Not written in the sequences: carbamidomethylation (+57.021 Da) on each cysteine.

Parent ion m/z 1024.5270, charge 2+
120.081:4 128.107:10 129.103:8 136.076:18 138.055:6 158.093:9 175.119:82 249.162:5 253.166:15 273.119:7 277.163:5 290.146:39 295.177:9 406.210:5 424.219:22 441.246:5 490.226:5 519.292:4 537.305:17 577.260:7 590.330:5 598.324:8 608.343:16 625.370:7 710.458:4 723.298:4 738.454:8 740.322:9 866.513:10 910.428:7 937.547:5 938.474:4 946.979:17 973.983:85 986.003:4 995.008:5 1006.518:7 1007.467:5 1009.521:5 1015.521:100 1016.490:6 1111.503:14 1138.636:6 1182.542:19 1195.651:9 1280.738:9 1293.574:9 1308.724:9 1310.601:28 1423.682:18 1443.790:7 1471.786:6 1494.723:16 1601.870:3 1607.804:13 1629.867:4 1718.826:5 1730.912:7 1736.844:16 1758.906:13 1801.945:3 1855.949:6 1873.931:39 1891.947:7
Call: [Acetyl]-LRELAIQASNGIYSAEDR (probable)
Mods: acetylation on the N-terminus | Elemental formula: C87H142N26O31 | Monoisotopic mass: 2047.0334 Da | Mass error: +2.9 ppm | Species: Treponema denticola | Neutral mass: 2047.039 Da | Residues whose order the peaks leave open: S9-N10
Matched peaks: 175.119 is y1 | 290.146 is y2 | 490.226 is y4 | 577.260 is y5 | 740.322 is y6 | 910.428 is y8 | 1111.503 is y10 | 1182.542 is y11 | 1310.601 is y12 | 1423.682 is y13 | 1494.723 is y14 | 1607.804 is y15 | 1736.844 is y16 | 946.979 is y17²⁺ | 441.246 is b3 | 625.370 is b5 | 738.454 is b6 | 866.513 is b7 | 937.547 is b8 | 1195.651 is b11 | 598.324 is b11²⁺ | 1308.724 is b12 | 1471.786 is b13 | 1629.867 is b15 | 1758.906 is b16 | 1873.931 is b17 | 158.093 is y1-NH3 | 273.119 is y2-NH3 | 723.298 is y6-NH3 | 1293.574 is y12-NH3 | 1718.826 is y16-H2O | 938.474 is y17-NH3²⁺ | 295.177 is b2-NH3 | 424.219 is b3-NH3 | 537.305 is b4-NH3 | 608.343 is b5-NH3 | 128.107 is a1 | 710.458 is a6 | 1280.738 is a12 | 1443.790 is a13 | 1601.870 is a15 | 1730.912 is a16 | 1015.521 is parent-H2O²⁺ | 136.076 is Imm-Y

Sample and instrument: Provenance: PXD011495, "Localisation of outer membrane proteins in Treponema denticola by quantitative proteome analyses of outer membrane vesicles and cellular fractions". The sample originates from Treponema denticola ATCC 35405. Experimental condition: strain: ATCC 35405. Cleaved with trypsin. Spectra were acquired by HCD fragmentation; the instrument was Q Exactive.